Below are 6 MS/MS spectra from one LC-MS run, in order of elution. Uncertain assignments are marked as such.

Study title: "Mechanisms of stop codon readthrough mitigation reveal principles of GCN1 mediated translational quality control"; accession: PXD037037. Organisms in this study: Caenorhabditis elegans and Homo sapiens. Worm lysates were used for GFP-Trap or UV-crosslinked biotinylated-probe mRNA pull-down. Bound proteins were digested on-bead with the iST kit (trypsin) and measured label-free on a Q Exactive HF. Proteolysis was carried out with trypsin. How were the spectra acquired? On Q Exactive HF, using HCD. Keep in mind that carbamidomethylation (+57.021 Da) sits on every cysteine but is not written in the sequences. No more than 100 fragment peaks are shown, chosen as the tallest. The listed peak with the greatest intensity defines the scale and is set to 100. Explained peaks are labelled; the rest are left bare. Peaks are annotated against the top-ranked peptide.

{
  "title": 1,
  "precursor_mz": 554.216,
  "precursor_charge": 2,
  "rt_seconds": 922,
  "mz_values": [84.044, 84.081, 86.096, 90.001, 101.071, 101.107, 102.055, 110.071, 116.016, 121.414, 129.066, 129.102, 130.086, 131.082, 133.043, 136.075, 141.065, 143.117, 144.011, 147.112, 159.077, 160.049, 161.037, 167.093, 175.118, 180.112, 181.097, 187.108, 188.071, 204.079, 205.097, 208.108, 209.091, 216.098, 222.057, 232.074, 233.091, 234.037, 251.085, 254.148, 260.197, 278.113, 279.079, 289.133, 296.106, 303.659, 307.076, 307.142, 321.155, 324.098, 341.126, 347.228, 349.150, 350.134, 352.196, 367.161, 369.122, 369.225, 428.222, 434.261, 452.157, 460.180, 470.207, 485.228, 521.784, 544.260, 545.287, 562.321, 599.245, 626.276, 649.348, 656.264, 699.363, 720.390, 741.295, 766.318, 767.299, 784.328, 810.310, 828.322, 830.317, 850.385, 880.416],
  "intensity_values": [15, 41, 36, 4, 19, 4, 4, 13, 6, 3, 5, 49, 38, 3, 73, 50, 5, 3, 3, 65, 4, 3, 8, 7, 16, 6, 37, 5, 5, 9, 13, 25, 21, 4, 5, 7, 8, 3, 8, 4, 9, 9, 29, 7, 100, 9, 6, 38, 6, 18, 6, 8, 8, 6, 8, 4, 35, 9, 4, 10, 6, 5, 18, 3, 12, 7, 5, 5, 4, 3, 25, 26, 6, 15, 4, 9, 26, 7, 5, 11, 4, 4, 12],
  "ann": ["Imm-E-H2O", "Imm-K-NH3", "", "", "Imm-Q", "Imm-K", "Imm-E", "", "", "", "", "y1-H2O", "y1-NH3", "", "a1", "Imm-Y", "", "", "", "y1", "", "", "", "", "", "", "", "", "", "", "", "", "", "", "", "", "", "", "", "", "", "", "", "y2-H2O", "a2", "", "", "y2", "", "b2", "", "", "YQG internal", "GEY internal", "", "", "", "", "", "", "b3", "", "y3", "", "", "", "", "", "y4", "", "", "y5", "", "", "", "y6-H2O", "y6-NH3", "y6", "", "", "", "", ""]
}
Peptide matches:
1) CYQGEYCK (99%)

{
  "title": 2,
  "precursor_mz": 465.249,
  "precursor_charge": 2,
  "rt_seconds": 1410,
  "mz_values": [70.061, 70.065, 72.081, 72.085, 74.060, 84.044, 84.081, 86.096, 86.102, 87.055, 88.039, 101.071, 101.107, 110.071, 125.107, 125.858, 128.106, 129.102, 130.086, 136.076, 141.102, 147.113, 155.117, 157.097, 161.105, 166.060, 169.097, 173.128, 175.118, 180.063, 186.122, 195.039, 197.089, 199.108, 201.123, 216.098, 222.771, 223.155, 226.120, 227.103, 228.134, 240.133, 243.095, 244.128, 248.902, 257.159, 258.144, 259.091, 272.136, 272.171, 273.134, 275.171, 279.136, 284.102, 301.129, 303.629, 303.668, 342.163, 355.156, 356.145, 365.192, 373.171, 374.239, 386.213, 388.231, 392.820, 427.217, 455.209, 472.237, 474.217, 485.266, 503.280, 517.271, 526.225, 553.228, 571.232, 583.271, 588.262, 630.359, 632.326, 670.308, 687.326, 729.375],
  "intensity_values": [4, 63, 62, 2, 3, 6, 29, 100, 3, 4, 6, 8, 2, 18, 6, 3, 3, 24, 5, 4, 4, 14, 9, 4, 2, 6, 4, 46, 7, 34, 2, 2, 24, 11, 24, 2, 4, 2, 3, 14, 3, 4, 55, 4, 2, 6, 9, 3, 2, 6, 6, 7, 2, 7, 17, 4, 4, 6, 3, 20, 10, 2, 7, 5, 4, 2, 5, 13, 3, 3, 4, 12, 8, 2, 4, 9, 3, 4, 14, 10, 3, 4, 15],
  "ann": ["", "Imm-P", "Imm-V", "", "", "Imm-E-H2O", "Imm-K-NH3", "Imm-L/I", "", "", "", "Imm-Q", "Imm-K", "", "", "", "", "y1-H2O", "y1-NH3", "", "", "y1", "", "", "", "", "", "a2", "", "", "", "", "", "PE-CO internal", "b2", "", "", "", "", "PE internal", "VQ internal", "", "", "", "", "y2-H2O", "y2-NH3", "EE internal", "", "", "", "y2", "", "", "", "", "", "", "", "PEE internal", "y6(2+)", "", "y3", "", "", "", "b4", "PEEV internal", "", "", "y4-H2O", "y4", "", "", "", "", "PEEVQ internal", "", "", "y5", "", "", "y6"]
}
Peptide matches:
1) LSPEEVQK (99%)

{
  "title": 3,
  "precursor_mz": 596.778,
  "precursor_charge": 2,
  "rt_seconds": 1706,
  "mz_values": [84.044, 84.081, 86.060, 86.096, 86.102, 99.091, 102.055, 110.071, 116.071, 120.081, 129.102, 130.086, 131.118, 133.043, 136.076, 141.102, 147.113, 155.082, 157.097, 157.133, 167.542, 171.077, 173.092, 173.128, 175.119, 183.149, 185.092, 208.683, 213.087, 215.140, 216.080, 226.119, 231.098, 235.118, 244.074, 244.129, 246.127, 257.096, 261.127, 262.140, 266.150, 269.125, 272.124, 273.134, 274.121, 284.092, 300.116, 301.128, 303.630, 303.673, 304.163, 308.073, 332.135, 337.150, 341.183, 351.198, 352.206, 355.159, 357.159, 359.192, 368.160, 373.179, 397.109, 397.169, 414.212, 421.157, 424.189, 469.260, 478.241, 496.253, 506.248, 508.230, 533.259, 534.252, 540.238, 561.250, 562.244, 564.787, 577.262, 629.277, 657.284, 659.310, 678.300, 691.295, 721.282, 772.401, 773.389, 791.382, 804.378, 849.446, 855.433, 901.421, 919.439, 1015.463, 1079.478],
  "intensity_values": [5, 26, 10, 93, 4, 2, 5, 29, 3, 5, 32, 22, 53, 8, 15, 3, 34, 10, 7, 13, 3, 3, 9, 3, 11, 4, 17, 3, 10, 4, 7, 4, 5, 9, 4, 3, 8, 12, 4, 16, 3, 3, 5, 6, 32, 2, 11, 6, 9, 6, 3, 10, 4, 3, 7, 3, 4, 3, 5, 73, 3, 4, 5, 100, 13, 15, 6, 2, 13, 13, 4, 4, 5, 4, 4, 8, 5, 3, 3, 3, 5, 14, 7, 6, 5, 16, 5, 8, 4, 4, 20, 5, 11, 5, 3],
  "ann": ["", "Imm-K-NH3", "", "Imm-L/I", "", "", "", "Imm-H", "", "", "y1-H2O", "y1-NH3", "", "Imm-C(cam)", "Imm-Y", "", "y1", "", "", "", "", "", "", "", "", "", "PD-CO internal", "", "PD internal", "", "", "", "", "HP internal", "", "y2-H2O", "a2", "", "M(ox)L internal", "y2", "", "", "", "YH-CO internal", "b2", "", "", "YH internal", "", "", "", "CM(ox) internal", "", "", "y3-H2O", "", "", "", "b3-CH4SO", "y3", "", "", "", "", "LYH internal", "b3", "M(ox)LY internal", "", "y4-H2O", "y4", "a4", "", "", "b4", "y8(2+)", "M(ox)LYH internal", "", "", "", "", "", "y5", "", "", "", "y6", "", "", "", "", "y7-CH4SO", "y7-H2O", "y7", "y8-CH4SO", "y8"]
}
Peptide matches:
1) LCM(ox)LYHPDK (99%)

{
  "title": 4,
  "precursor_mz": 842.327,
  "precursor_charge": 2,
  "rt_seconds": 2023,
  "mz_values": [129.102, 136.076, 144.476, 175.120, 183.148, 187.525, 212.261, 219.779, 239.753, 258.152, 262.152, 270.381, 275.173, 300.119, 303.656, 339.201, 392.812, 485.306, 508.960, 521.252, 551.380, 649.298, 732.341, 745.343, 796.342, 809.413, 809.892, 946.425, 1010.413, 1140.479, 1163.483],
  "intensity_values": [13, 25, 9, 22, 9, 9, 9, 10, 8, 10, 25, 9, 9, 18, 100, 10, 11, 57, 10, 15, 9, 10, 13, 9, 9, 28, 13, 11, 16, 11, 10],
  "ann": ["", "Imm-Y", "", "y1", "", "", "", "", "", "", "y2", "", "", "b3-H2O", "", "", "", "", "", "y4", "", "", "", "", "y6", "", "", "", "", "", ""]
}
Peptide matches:
1) ETSYEM(ox)MM(ox)QCVSR (55%)
2) ETSYEMM(ox)M(ox)QCVSR (25%)
3) ETSYEM(ox)M(ox)MQCVSR (10%)

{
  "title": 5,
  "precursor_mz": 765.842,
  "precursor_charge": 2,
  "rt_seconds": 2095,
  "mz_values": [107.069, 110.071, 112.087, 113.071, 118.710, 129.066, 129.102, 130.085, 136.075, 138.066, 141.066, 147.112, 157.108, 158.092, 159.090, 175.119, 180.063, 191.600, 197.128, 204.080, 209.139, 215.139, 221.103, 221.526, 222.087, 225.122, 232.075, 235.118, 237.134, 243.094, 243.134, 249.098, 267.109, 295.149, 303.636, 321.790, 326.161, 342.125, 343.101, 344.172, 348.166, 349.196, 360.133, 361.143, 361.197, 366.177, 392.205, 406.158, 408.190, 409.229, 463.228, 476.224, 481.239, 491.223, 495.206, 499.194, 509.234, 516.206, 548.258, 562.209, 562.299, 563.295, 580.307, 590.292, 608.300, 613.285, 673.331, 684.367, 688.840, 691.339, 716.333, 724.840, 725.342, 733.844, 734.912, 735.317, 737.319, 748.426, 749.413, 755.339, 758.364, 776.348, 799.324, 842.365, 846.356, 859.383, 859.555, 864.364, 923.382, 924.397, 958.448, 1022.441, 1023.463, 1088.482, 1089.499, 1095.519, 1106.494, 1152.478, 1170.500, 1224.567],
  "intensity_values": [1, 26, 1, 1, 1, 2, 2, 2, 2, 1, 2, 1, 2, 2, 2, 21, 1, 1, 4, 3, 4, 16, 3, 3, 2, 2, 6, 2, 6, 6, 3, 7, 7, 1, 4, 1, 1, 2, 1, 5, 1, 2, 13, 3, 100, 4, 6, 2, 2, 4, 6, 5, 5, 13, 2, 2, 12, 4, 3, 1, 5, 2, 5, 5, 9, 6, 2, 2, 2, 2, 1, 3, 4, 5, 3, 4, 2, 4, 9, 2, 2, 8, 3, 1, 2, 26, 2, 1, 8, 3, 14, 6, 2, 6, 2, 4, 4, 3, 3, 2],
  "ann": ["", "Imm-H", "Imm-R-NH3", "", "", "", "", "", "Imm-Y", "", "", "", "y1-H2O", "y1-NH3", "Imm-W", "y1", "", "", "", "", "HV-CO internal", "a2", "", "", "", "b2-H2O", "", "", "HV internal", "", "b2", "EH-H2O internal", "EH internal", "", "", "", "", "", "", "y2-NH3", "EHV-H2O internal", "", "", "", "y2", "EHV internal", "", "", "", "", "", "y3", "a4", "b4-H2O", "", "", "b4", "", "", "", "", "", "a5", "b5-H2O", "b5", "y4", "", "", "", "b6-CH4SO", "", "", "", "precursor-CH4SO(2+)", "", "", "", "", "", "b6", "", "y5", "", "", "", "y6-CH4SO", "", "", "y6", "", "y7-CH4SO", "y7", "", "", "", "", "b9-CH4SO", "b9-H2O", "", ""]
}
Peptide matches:
1) EIEHVM(ox)YHDWR (99%)

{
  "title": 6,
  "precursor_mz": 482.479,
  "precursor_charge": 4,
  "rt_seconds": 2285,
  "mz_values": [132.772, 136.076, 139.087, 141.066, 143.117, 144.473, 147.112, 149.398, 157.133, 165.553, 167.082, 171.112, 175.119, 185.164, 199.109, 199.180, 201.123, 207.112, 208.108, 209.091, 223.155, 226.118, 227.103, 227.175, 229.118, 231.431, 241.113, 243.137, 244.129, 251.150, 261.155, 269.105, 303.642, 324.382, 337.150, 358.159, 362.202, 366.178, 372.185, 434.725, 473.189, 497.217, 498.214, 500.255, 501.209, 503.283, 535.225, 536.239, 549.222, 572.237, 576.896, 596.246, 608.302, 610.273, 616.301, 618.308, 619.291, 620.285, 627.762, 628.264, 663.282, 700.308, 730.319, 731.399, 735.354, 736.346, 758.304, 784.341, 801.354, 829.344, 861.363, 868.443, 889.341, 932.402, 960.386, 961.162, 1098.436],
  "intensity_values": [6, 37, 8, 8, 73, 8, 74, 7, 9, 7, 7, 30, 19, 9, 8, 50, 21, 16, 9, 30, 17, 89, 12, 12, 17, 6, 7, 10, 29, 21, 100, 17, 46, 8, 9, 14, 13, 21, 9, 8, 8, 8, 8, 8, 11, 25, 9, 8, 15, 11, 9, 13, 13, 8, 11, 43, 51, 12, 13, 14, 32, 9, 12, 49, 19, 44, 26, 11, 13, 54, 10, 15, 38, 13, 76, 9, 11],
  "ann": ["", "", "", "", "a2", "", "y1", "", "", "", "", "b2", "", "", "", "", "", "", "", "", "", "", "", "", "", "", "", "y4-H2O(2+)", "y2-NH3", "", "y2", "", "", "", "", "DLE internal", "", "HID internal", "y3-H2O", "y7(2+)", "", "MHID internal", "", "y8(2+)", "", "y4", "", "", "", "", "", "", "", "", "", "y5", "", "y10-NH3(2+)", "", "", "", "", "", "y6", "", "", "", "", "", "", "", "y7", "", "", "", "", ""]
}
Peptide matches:
1) VANDRDQEMHIDLENK (99%)